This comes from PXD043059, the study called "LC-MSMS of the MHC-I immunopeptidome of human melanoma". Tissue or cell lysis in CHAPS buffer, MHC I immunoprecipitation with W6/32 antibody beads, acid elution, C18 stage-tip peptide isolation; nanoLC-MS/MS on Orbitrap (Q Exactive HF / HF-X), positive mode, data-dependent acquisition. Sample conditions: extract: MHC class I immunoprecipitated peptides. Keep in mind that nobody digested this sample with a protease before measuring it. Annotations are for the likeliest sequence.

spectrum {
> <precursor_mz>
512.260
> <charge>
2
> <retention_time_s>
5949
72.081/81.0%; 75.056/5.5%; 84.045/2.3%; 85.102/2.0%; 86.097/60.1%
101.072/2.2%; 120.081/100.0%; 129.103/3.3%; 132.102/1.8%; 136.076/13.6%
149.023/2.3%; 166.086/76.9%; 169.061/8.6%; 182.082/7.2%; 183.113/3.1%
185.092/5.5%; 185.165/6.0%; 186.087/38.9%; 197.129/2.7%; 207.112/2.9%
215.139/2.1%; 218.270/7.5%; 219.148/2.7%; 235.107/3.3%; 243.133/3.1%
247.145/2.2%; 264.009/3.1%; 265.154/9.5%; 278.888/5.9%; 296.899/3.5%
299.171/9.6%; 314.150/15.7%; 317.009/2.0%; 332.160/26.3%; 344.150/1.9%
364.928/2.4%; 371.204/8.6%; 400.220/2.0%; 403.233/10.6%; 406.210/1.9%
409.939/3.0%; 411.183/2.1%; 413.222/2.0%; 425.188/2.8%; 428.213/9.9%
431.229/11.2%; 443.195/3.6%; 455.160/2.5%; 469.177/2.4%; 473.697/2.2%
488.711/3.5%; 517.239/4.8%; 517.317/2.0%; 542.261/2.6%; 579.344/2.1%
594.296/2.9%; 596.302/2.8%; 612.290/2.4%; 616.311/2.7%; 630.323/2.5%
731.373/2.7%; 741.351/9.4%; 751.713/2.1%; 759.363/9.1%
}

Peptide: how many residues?
Length: 9 residues.

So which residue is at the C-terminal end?
Phenylalanine (F)

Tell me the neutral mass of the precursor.
1022.505 Da, from (m/z − 1.00728) × 2.

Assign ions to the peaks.
y1+ +F: 166.09
y2+ +V: 265.15
y5+ +PSF: 596.30
b2+ +GQ: 186.09
b3+ +I: 299.17
b4+ +E: 428.21
b6+ +PS: 612.29
b7+ +F: 759.36
y2-H2O+: 247.15
b2-NH3+: 169.06
b4-NH3+: 411.18
b7-H2O+: 741.35
a4+: 400.22
a7+: 731.37
int. PS: 185.09
int. SF-CO: 207.11
int. IE-CO: 215.14
int. SF: 235.11
int. IE: 243.13
int. PSF-H2O: 314.15
int. PSF: 332.16
int. PSFV: 431.23
imm(V): 72.08
imm(E-H2O): 84.05
imm(L/I): 86.10
imm(Q): 101.07
imm(F): 120.08

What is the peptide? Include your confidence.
{"GQIEPSFVF": "99%"}